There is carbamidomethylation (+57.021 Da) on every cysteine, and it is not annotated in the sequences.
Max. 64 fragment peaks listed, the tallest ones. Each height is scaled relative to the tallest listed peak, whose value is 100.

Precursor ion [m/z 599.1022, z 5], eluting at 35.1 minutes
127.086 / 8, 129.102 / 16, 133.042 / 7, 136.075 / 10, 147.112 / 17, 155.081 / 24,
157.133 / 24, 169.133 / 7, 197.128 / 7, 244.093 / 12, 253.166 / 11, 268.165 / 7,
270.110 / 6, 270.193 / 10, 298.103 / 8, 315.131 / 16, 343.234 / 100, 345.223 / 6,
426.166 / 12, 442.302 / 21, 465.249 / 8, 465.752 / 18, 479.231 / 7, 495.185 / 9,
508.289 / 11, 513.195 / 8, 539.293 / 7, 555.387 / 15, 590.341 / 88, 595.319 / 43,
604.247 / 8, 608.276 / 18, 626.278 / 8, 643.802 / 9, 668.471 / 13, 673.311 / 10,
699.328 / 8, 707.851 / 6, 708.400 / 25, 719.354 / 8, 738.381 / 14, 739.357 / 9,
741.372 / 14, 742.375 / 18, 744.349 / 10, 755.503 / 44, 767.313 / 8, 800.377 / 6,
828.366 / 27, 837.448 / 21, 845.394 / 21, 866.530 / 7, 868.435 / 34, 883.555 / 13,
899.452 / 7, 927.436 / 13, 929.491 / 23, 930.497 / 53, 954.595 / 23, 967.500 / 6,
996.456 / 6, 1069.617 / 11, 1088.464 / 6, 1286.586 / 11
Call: ALN(+0.98)DHHVYLEGTLLKPNMVTAGHACTK
Confidence in the match: likely, 65%
Lower-ranked matches: none
Observed mass: 2990.475 Da
Matched peaks: y8-NH3 828.366, a2 157.133, y8 845.394, y1 147.112, y1-H2O 129.102, y9-NH3 927.436, y12 1286.586, immonium Y 136.075, y7 744.349, y6 673.311, y12^2 643.802, y13-NH3^2 699.328, immonium C(cam) 133.042, y4 479.231, y13^2 707.851

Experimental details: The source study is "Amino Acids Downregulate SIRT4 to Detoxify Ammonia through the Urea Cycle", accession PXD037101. The specimen is from Mus musculus. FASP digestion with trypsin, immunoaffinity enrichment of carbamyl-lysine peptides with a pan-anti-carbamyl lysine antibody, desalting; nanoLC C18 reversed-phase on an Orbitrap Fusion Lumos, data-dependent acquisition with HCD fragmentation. Sample details: material: liver; extract: carbamyl-lysine peptide immunoenrichment. Peptides were generated by digestion with trypsin. Setup: Orbitrap Fusion Lumos, HCD.